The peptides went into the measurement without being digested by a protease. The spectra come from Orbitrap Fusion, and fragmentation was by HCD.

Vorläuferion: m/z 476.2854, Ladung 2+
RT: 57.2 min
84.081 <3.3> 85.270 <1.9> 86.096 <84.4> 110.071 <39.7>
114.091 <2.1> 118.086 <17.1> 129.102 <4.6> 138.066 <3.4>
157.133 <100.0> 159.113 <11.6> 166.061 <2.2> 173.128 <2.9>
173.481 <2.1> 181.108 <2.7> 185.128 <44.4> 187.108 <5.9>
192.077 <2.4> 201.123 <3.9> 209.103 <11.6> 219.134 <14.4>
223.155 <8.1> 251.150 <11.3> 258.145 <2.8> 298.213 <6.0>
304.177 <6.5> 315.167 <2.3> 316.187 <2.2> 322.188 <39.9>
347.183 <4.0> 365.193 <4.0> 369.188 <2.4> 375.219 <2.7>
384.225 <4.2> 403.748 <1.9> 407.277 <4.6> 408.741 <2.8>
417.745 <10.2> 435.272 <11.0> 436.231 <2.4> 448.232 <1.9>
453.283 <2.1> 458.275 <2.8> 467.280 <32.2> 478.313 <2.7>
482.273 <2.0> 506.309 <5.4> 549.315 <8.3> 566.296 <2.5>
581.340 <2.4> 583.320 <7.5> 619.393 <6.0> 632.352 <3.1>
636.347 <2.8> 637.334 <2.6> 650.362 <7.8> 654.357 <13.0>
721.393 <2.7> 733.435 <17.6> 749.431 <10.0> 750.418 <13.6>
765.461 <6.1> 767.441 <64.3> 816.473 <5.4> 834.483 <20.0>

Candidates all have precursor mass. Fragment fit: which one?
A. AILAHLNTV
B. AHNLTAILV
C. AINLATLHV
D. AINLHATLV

A. Per candidate, the matched b and y ions number 13 for A, 6 for B, 6 for C and 8 for D.

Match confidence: firm
Interpreted peaks:
mz,ion
118.086,y1+
219.134,y2+
583.320,y5+
654.357,y6+
767.441,y7+
384.225,y7++
185.128,b2+
298.213,b3+
506.309,b5+
619.393,b6+
733.435,b7+
834.483,b8+
417.745,b8++
201.123,y2-H2O+
315.167,y3-H2O+
566.296,y5-NH3+
636.347,y6-H2O+
637.334,y6-NH3+
749.431,y7-H2O+
750.418,y7-NH3+
375.219,y7-H2O++
816.473,b8-H2O+
408.741,b8-H2O++
157.133,a2+
478.313,a5+
467.280,parent-H2O++
181.108,internal-AH-CO
209.103,internal-AH
223.155,internal-HL-CO
251.150,internal-HL
322.188,internal-LAH
365.193,internal-HLN
435.272,internal-ILAH
436.231,internal-AHLN
86.096,Imm-L/I
110.071,Imm-H
Further peaks fit a co-eluting peptide: SVALVIHNV, charge 2, m/z 476.29; its peaks: b2+ 187.108, b3+ 258.145, y3+ 369.188, y4+ 482.273, y5+ 581.340, y7+ 765.461